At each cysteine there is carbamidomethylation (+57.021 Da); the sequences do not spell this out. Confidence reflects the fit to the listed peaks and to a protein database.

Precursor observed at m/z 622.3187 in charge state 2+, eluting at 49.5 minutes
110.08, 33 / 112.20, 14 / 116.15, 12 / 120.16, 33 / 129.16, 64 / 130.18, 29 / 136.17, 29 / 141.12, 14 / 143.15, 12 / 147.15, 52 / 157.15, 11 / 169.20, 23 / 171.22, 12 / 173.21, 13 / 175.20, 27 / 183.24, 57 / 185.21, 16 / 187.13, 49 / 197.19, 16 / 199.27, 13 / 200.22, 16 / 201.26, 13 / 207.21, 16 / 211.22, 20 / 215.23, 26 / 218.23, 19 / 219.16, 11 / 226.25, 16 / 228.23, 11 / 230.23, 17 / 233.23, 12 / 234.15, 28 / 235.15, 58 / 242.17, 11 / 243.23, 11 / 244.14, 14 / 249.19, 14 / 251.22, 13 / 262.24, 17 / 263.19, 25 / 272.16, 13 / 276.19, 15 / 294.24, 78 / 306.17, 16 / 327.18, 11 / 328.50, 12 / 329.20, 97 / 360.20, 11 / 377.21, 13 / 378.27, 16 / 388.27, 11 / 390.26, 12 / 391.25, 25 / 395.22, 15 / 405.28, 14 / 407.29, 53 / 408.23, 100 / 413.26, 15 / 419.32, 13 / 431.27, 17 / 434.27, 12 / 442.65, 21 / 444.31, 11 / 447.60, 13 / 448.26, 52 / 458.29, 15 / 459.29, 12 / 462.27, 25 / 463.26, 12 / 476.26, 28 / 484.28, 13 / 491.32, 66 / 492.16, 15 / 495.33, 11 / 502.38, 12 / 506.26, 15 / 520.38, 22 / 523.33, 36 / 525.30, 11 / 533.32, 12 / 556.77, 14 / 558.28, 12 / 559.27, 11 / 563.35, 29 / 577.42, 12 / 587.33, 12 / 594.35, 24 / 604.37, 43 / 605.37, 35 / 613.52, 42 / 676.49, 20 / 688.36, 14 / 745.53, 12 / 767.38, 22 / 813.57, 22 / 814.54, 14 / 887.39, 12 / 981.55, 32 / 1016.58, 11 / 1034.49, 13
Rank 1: MMPAHITPAFK
How sure: near certain, 99%
Modified residues: none; Elemental formula: C57H90N14O13S2; Calculated mass: 1242.6253 Da; Error: -2.0 ppm; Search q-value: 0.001; Observed mass: 1242.623 Da
Ions assigned: {"147.15": "y1", "294.24": "y2", "462.27": "y4", "563.35": "y5", "676.49": "y6", "813.57": "y7", "407.29": "y7^2+", "981.55": "y9", "491.32": "y9^2+", "263.19": "b2", "360.20": "b3", "431.27": "b4", "129.16": "y1-H2O", "276.19": "y2-H2O", "444.31": "y4-H2O", "413.26": "b4-H2O", "235.15": "a2", "613.52": "precursor-H2O^2+", "110.08": "imm. H", "120.16": "imm. F", "814.54": "y7 iso1"}

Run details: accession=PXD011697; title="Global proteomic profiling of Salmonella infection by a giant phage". Source organism: Salmonella phage SPN3US. Conditions of this sample: material: cells; medium: M9CA medium with glucose. The digestion used trypsin. Mass spectrometer used: Orbitrap Fusion Lumos. Low-resolution MS/MS; allow 0.5 m/z on fragment masses.